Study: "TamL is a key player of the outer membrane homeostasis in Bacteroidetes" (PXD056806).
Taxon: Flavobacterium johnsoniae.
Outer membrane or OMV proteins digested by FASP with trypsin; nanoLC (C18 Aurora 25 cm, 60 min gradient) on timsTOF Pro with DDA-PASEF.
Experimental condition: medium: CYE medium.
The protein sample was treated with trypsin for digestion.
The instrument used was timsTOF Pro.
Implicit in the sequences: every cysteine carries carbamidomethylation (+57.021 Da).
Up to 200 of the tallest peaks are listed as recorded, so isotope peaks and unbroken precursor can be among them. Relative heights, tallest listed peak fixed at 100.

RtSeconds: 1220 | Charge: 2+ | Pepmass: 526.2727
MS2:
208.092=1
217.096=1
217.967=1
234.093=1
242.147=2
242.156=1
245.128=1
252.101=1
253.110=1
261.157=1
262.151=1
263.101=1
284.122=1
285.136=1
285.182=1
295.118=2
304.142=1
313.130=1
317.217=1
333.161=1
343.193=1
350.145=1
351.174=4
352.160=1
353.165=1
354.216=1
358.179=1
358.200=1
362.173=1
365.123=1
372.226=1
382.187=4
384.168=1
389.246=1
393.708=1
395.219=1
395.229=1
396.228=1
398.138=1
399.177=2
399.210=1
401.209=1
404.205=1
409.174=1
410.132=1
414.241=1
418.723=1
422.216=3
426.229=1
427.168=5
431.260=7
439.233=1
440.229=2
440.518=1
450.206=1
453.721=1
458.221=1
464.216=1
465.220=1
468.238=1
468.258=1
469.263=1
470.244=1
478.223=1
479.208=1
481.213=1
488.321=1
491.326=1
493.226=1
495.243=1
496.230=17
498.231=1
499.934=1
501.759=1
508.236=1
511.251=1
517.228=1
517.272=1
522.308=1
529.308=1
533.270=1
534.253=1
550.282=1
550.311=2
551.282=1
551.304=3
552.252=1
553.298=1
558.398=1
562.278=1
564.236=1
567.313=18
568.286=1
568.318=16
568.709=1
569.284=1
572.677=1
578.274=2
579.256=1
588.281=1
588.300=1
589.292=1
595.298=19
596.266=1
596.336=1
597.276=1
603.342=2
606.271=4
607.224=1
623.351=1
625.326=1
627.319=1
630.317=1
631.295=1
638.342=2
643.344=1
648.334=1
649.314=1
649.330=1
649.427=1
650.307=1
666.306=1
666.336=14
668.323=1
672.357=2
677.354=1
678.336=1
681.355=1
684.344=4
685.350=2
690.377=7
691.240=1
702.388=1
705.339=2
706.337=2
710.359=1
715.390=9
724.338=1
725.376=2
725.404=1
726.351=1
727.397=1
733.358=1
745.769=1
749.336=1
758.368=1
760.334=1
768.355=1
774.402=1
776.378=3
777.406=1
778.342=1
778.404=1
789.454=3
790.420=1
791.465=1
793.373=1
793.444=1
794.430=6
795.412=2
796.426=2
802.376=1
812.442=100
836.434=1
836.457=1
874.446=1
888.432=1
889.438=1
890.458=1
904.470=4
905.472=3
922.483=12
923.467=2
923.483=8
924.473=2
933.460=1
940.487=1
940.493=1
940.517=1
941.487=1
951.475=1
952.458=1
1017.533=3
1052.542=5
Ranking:
* FDVSDVKNK: highly likely
Formula: C46H74N12O16
Calculated monoisotopic mass: 1050.5346 Da
Error: -3.5 ppm
Bonds covered: 7 of 8
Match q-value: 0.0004
Order taken from the database: N8-K9
Marked peaks:
m/z 261.157: y2+
m/z 263.101: b2+
m/z 362.173: b3+
m/z 372.226: y3-NH3+
m/z 389.246: y3+
m/z 395.229: y7++
m/z 488.321: y4+
m/z 517.272: precursor-H2O++
m/z 564.236: b5+
m/z 603.342: y5+
m/z 672.357: y6-H2O+
m/z 690.377: y6+
m/z 789.454: y7+
m/z 904.470: y8+
m/z 905.472: y8+ isotope